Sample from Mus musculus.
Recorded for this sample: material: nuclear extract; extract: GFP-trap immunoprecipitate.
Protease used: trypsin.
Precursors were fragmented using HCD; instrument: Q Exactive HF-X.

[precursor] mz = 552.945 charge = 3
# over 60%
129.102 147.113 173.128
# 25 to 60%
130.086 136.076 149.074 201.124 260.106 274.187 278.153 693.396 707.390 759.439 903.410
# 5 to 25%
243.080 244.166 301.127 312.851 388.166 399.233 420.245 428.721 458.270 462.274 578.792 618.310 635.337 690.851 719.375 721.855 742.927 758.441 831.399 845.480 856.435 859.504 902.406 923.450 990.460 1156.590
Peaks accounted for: y_1-H2O 129.102, y_1-NH3 130.086, y_1 147.113, b_2-NH3 243.080, b_2 260.106, y_2 278.153, b_3 388.166, y_7²⁺ 428.721, y_4 462.274, y_10²⁺ 578.792, y_11²⁺ 635.337, y_12-NH3²⁺ 690.851, y_6 719.375, y_7 856.435
Candidate peptides:
1. MQQLSNVHQEALMK	almost certain
Molecular formula: C69H117N21O22S2
Calculated monoisotopic mass: 1655.8123 Da
Intensity explained: 42%
Backbone bonds with an ion: 8 of 13
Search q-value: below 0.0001